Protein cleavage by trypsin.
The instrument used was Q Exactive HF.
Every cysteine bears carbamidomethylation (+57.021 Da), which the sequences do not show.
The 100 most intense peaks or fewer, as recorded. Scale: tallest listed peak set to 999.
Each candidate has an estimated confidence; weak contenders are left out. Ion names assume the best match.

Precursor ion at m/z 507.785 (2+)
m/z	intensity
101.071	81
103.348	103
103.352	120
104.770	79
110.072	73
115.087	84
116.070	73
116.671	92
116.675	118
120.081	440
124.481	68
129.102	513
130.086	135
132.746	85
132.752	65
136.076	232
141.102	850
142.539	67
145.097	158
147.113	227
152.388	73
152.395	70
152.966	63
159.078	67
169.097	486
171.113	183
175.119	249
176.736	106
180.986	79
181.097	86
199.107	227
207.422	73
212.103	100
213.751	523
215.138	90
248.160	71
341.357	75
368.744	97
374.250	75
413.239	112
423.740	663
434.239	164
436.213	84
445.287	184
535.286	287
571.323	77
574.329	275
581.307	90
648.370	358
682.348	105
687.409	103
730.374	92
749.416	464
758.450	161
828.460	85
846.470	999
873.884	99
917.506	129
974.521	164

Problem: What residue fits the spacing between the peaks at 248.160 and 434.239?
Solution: The gap is 186.079, which matches tryptophan (W), residue mass 186.079.

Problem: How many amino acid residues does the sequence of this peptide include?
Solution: The peptide has 9 residues.

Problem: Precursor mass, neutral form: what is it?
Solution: Applying (m/z − 1.00728) × 2 yields 1013.555 Da.

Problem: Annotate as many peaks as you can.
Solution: 846.470 is y7; 141.102 is a2; 423.740 is y7^2; 129.102 is y1-18; 169.097 is b2; 749.416 is y6; 648.370 is y5; 535.286 is y4; 199.107 is int PT; 147.113 is y1; 171.113 is int PT-28; 434.239 is y3; 130.086 is y1-17; 917.506 is y8; 413.239 is int PTIT; 215.138 is int TI; 181.097 is int PT-18; 828.460 is y7-18; 248.160 is y2

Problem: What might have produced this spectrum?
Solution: PAPTITWTK - 99%

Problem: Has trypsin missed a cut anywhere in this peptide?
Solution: No.